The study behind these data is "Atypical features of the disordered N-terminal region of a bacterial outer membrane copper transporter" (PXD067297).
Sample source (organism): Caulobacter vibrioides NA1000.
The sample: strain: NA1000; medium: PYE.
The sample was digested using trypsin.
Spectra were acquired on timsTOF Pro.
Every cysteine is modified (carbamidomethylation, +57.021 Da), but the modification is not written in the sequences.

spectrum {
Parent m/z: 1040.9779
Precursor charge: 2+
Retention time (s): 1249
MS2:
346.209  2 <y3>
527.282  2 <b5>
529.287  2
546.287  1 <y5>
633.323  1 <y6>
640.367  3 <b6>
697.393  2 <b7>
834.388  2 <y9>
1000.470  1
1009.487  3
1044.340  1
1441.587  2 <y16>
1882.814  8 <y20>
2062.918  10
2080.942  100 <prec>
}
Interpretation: VVVNDLGGSM(ox)DGSGGSSEAAQK (90%)
Mods: oxidation on M10
Molecular formula: C82H137N25O36S
Cleavages seen: 8 of 21
Order not fixed by the main ion series: V3-D5, G8-S13, G14-S16, E18-A19, A20-K22